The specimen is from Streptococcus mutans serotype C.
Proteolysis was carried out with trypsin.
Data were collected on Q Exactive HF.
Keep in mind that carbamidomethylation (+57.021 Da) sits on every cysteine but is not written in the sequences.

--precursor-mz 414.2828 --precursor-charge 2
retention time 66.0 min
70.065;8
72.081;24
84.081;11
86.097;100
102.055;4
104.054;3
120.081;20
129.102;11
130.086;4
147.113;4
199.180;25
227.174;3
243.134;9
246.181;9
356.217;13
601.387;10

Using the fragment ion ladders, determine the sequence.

Neutral precursor mass: 826.551 Da, from m/z 414.2828 at charge 2+.

The y series goes from the C-terminus, and its starting value is water plus a proton (19.018):
y1 147.113: +128.095 = K
y2 246.181: +99.068 = V
y(n) 601.387: +355.206 = an unassigned stretch
From the final y ion to the full peptide (MH+): 226.17 = possibly L/I + L/I

b ladder, starting at 1.007 for a proton, read from the N-terminus:
b2 227.174: +226.167 = possibly L/I + L/I
b3 356.217: +129.043 = E

From b 356.217, y 246.181 and the neutral mass: 226.17 = possibly L/I + L/I

From these steps alone: {226.167}E{226.17}VK.

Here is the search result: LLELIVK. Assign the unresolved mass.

- LL: calculated 226.168, observed 226.167
- LI: calculated 226.168, observed 226.17
Peptide mass: 826.553 Da (calculated).

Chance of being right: 0.99
Ion assignments: {"147.113": "y1", "246.181": "y2", "601.387": "y5", "227.174": "b2", "356.217": "b3", "129.102": "y1-H2O", "130.086": "y1-NH3", "199.180": "a2", "243.134": "int. LE", "72.081": "Imm-V", "84.081": "Imm-K-NH3", "86.097": "Imm-L/I", "102.055": "Imm-E"}